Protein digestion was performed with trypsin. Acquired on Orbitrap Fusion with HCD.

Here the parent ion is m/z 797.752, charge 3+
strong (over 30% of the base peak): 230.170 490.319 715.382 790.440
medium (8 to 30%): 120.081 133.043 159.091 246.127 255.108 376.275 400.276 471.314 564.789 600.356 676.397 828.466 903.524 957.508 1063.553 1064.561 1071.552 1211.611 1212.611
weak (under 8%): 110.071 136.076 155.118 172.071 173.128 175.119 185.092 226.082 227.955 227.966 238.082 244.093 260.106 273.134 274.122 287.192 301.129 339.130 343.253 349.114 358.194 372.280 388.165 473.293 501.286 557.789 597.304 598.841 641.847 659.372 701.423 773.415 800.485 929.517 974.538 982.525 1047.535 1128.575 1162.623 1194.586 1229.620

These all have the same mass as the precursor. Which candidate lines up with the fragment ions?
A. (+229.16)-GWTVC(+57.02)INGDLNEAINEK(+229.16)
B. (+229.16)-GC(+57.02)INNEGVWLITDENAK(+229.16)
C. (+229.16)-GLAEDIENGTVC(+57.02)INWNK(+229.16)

Answer: C

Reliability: very strong
Fragment assignments: 133.04 -> imm C(cam); 159.09 -> imm W; 172.07 -> int NG; 226.08 -> int EN-H2O; 230.17 -> intact tag; 244.09 -> int EN; 246.13 -> int C(+57.02)I-CO; 260.11 -> int VC(+57.02); 273.13 -> int NW-CO; 274.12 -> int C(+57.02)I; 287.19 -> b1; 301.13 -> int NW; 372.28 -> a2; 376.28 -> y1; 388.17 -> int C(+57.02)IN; 400.28 -> b2; 471.31 -> b3; 473.29 -> y2-NH3; 490.32 -> y2; 600.36 -> b4; 659.37 -> y3-NH3; 676.40 -> y3; 715.38 -> b5; 773.42 -> y4-NH3; 790.44 -> y4; 828.47 -> b6; 903.52 -> y5; 929.52 -> a7; 957.51 -> b7; 1063.55 -> y6; 1071.55 -> b8; 1128.58 -> b9; 1162.62 -> y7; 1211.61 -> b10-H2O; 1212.61 -> b10-H2O 13C; 1229.62 -> b10